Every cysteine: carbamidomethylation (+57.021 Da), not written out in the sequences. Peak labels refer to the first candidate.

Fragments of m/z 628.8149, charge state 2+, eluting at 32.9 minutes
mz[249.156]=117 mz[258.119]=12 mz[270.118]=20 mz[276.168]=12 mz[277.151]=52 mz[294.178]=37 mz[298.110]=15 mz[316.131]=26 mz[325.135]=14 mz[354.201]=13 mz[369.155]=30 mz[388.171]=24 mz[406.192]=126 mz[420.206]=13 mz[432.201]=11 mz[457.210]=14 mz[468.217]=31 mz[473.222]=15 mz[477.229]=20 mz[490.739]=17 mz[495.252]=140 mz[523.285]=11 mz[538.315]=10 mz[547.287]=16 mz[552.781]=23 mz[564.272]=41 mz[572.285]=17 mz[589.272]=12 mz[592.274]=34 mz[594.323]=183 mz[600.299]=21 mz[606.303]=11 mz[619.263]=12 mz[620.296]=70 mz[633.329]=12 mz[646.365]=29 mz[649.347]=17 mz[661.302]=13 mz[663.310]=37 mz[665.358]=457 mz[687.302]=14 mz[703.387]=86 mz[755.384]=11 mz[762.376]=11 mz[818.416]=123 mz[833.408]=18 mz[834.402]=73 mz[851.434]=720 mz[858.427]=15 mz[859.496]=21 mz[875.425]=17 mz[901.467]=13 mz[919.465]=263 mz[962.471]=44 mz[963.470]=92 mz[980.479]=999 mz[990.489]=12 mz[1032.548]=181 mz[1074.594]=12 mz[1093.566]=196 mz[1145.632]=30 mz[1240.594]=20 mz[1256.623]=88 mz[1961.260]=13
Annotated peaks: 294.178 -> y2 +FK, 495.252 -> y4 +NS, 594.323 -> y5 +V, 665.358 -> y6 +A, 851.434 -> y7 +W, 980.479 -> y8 +E, 490.739 -> y8²⁺, 1093.566 -> y9 +L, 547.287 -> y9²⁺, 277.151 -> b2 +YL, 406.192 -> b3 +E, 592.274 -> b4 +W, 663.310 -> b5 +A, 762.376 -> b6 +V, 963.470 -> b8 +NS, 276.168 -> y2-H2O, 834.402 -> y7-NH3, 962.471 -> y8-H2O, 249.156 -> a2, 620.296 -> prec-NH3²⁺, 1256.623 -> prec
Sequence: YLEWAVNSFK (confidence 0.99)
Theoretical neutral mass: 1255.6237 Da; Precursor error: -6.7 ppm; Share of listed intensity explained: 72%; Bonds covered: 7 of 9; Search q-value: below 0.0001; Organism: Periconia digitata; Observed mass: 1255.615 Da; Residues whose order the peaks leave open: N7-S8, F9-K10

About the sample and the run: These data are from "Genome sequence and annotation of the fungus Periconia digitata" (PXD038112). Derived from Periconia digitata. Sample details: strain: Y3 (CNCM I-4278); material: mycelium. Protein cleavage by trypsin. Measurements were performed with timsTOF Pro as the instrument.